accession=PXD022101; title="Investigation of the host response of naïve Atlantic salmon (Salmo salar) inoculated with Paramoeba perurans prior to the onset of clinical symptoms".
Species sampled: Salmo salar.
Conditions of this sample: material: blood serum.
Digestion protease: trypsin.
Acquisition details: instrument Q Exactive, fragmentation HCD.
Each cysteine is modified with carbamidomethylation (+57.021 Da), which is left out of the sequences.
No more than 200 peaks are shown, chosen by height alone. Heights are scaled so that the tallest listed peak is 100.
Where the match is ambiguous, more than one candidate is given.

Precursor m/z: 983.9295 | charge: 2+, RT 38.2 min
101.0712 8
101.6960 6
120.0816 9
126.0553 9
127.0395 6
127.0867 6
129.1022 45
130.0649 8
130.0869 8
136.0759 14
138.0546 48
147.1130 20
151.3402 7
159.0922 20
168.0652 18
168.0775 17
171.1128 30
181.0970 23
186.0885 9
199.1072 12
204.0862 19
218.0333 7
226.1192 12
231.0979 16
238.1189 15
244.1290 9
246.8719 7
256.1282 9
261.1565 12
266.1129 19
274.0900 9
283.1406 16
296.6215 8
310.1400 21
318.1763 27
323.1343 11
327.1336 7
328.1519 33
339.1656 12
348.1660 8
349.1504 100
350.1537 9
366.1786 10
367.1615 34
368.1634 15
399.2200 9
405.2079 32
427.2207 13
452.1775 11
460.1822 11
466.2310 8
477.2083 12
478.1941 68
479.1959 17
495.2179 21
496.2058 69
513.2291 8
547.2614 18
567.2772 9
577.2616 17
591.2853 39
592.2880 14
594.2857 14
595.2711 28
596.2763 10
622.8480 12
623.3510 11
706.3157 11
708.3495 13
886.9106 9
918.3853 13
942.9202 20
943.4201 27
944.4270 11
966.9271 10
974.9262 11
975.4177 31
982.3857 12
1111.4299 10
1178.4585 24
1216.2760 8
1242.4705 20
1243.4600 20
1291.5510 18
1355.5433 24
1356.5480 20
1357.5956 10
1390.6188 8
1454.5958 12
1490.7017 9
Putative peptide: QGPTEVLMEM[+15.9949]EDWSGNK
Posterior probability: 95%
Mods: oxidation on M10; Calculated monoisotopic mass: 1965.8448 Da; Matched intensity: 48%; Cleavages seen: 12 of 16; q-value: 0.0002; Measured neutral mass: 1965.844 Da
Ion assignments: a_1 101.0712, y_1-H2O 129.1022, y_1-NH3 130.0869, y_1 147.1130, imm. W 159.0922, b_2-H2O 168.0775, b_2 186.0885, int. GPT-H2O 238.1189, y_2-NH3 244.1290, int. GPT 256.1282, y_2 261.1565, b_3-NH3 266.1129, b_3 283.1406, int. PTE-H2O 310.1400, y_3 318.1763, int. PTE 328.1519, b_4-H2O 366.1786, b_4-NH3 367.1615, b_4-NH3 isotope 368.1634, y_4 405.2079, int. PTEV 427.2207, b_5-H2O 495.2179, b_5-NH3 496.2058, b_5 513.2291, y_5 591.2853, y_5 isotope 592.2880, b_6-H2O 594.2857, b_6-NH3 595.2711, b_6-NH3 isotope 596.2763, y_6 706.3157, b_7-NH3 708.3495, precursor-H2O++ 974.9262, precursor-NH3++ 975.4177, y_9 1111.4299, y_10 1242.4705, y_11-CH4SO 1291.5510, y_11 1355.5433, y_11 isotope 1356.5480, y_12-CH4SO 1390.6188